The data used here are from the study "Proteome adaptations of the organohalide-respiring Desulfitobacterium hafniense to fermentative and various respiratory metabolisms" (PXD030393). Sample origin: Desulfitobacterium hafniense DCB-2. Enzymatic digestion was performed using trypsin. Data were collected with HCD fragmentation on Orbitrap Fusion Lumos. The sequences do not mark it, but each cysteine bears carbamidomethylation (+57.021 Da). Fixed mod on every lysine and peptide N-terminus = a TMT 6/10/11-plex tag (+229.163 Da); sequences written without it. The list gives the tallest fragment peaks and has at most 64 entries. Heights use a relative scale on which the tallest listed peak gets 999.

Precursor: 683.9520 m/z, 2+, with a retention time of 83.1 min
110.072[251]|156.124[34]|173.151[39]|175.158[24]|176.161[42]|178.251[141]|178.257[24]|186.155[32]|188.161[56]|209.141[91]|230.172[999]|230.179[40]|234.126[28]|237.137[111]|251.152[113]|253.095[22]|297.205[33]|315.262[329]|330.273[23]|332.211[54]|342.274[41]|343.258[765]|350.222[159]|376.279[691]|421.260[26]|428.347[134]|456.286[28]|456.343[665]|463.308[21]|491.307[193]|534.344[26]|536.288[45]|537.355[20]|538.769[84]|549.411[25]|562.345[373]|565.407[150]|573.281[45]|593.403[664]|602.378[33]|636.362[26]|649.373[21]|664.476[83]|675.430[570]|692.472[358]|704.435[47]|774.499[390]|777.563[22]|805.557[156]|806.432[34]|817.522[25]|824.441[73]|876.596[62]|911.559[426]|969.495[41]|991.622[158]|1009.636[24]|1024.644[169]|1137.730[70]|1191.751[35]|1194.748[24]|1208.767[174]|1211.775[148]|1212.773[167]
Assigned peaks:
m/z 110.072: immonium H
m/z 209.141: int(HV-28)
m/z 230.172: tag ion
m/z 237.137: int(HV)
m/z 251.152: int(IH)
m/z 315.262: a1
m/z 343.258: b1
m/z 350.222: int(IHV)
m/z 376.279: y1
m/z 421.260: int(HVIA)
m/z 428.347: a2
m/z 456.286: y6^2+
m/z 456.343: b2
m/z 463.308: int(IHVI)
m/z 491.307: y2
m/z 562.345: y3
m/z 565.407: a3
m/z 593.403: b3
m/z 664.476: a4
m/z 675.430: y4
m/z 692.472: b4
m/z 774.499: y5
m/z 777.563: a5
m/z 805.557: b5
m/z 876.596: b6
m/z 911.559: y6
m/z 991.622: b7
m/z 1024.644: y7
Leading candidate: LIHVIADK, 99%
Molecular formula: C58[13C]8H113N13[15N]2O15 | Theoretical neutral mass: 1365.8750 Da | Mass error: +10.6 ppm | Bonds covered: 7 of 7 | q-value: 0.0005 | Organism: Desulfitobacterium hafniense | Neutral mass: 1365.889 Da | Order not shown by the fragments: none
Further peaks fit a co-eluting peptide: AFTSTSHDSAIAAWK/3 at m/z 684.38, with b4 636.362, y4 704.435, y5 817.522, b6 824.441